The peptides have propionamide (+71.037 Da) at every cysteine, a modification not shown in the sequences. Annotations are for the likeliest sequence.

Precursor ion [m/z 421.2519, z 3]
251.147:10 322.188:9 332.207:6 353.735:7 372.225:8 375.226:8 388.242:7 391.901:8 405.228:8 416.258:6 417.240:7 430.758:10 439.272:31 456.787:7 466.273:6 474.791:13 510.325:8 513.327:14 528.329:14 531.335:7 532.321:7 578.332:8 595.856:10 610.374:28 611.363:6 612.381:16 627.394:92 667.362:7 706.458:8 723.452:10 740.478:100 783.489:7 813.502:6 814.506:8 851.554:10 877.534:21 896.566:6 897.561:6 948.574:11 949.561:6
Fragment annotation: 372.225 y_3, 528.329 y_4, 627.394 y_5, 740.478 y_6, 877.534 y_7, 439.272 y_7^2, 948.574 y_8, 474.791 y_8^2, 531.335 y_9^2, 595.856 y_10^2, 610.374 y_5-17, 723.452 y_6-17, 430.758 y_7-17^2, 466.273 y_8-17^2, 322.188 internal LAH
Leading candidate: AELAHLVRPQK (confident, 99%)
Modifications: none; Molecular formula: C56H96N18O15; Calculated mass: 1260.7303 Da; Precursor mass error: +2.9 ppm; Share of listed intensity explained: 65%; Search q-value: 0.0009; From protein: Huntingtin (HTT, P42858); Protein positions: 191-201; Protein's organism: Homo sapiens; Cleavage: one end was not made by the enzyme; Order not shown by the fragments: P9-K11

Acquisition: Material from Homo sapiens was analysed. Recorded for this sample: material: cerebral cortex; clinical group: chronic traumatic encephalopathy; extract: sarkosyl-insoluble fraction. The proteins had been digested by trypsin. Run on timsTOF Pro.